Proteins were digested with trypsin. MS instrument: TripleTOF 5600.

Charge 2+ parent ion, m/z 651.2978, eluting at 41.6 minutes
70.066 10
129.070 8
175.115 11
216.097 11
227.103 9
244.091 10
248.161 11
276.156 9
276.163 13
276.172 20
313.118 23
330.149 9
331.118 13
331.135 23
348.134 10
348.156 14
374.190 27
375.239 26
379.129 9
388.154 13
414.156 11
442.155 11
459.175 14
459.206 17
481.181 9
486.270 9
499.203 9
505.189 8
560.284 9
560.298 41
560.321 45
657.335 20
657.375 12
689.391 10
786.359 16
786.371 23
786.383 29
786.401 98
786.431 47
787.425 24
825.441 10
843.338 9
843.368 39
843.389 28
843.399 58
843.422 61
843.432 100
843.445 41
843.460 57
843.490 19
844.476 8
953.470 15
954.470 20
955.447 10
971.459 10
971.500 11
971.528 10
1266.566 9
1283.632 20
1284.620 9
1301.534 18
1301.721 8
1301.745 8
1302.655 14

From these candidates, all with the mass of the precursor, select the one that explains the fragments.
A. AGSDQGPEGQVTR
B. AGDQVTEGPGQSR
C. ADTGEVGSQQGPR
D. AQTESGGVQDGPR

It is A, AGSDQGPEGQVTR. The b and y ion matches total 11 for A, 3 for B, 1 for C and 1 for D.

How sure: 99%
Fragment matches: 70.066 -> immonium P; 129.070 -> b2; 175.115 -> y1; 216.097 -> b3; 276.163 -> y2; 313.118 -> b4-H2O; 331.118 -> b4; 375.239 -> y3; 442.155 -> b5-NH3; 459.175 -> b5; 486.270 -> y4-NH3; 560.321 -> y5; 786.401 -> y7; 825.441 -> y8-H2O; 843.432 -> y8; 953.470 -> y9-H2O; 954.470 -> y9-NH3; 971.500 -> y9